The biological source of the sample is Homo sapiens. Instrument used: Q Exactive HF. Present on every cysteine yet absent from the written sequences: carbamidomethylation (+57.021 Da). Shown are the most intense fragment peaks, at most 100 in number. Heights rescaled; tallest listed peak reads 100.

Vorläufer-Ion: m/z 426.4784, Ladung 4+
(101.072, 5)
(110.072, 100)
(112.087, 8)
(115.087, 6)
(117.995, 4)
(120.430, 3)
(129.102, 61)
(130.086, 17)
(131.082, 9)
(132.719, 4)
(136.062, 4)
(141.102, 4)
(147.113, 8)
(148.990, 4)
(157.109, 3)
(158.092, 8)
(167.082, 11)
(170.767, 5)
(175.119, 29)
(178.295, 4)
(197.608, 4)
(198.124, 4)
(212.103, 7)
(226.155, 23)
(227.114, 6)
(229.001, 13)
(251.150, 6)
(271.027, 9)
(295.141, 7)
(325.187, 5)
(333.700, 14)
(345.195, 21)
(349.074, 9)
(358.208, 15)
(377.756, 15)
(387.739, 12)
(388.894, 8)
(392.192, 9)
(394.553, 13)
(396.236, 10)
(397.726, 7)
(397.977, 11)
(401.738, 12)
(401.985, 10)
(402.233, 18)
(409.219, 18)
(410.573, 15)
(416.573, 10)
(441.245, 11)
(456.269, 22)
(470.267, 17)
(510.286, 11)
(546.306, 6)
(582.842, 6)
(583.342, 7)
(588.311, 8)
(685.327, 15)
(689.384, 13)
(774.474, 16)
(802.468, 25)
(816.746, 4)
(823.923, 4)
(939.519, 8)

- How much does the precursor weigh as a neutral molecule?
  1701.884 Da, found by subtracting 1.00728 from the m/z and multiplying the difference by 4.

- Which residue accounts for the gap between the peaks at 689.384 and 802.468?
  The peaks are 113.084 apart, matching leucine or isoleucine (L/I) with residue mass 113.084.

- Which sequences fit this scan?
  HLRQPGIHPKT[Phospho]PNK
Certainty: 0.99
Runners-up: none in contention

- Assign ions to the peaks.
  - 101.072: imm(Q)
- 110.072: imm(H)
- 112.087: imm(R-NH3)
- 129.102: y1-H2O
- 130.086: y1-NH3
- 131.082: y2(2+)
- 147.113: y1
- 212.103: int PN
- 226.155: int PK
- 251.150: b2
- 333.700: y6-H3PO4(2+)
- 345.195: b6(2+)
- 358.208: y3
- 388.894: b10(3+)
- 401.738: b7(2+)
- 401.985: p-H3PO4(4+)
- 402.233: y7-H3PO4(2+)
- 441.245: y4-H3PO4
- 470.267: b8(2+)
- 582.842: b10(2+)
- 583.342: b10(2+) 13C
- 689.384: b6
- 774.474: a7
- 802.468: b7
- 939.519: b8

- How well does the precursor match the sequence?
  Taking 426.4780 as the calculated m/z, the error equals +1.0 ppm.

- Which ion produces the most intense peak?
  What appears at m/z 110.072 is imm(H), namely the immonium ion of histidine.

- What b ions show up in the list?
  b2, b6, b7, b8 and b10.

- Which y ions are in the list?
  y1, y2 and y3.